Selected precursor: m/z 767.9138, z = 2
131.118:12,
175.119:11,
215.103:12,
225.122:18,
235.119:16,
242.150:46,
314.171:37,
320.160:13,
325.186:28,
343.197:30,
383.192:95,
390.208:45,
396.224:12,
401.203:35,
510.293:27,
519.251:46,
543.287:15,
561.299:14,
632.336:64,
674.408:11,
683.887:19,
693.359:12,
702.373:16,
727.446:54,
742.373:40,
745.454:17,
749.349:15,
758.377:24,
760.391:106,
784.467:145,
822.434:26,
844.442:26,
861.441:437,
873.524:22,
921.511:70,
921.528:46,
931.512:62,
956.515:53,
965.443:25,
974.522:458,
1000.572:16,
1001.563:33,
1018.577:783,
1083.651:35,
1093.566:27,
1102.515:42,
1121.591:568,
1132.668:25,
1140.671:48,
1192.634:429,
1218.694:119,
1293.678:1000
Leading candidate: LQTAFLTQIESQR - high
Monoisotopic mass: 1533.8151 Da | Bond coverage: 10 of 12 | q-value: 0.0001 | Source protein: Small ribosomal subunit protein uS3c (rps3, Q08365) | Protein positions: 571-583 | Measured neutral mass: 1533.813 Da | Order taken from the database: L1-Q2, S11-Q12
Peak identities:
131.118:12 ?,
175.119:11 y1+,
215.103:12 ?,
225.122:18 b2-NH3+,
235.119:16 ?,
242.150:46 b2+,
314.171:37 ?,
320.160:13 TAF internal,
325.186:28 b3-H2O+,
343.197:30 b3+,
383.192:95 ?,
390.208:45 y3+,
396.224:12 b4-H2O+,
401.203:35 ?,
510.293:27 ?,
519.251:46 y4+,
543.287:15 b5-H2O+,
561.299:14 b5+,
632.336:64 y5+,
674.408:11 ?,
683.887:19 ?,
693.359:12 ?,
702.373:16 y12-H2O++,
727.446:54 ?,
742.373:40 ?,
745.454:17 ?,
749.349:15 ?,
758.377:24 ?,
760.391:106 y6+,
784.467:145 ?,
822.434:26 ?,
844.442:26 ?,
861.441:437 y7+,
873.524:22 ?,
921.511:70 ?,
921.528:46 ?,
931.512:62 ?,
956.515:53 y8-H2O+,
965.443:25 ?,
974.522:458 y8+,
1000.572:16 ?,
1001.563:33 ?,
1018.577:783 ?,
1083.651:35 ?,
1093.566:27 ?,
1102.515:42 ?,
1121.591:568 y9+,
1132.668:25 ?,
1140.671:48 ?,
1192.634:429 y10+,
1218.694:119 ?,
1293.678:1000 y11+

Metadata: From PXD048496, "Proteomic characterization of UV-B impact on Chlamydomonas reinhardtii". Species of origin: Chlamydomonas reinhardtii. Sample conditions: material: cells, membrane-enriched pellet; treatment: control (UV-B blocked); time: 16 h; medium: High Salt Medium. The digesting enzyme was trypsin. Tandem mass spectra were obtained on Q Exactive HF.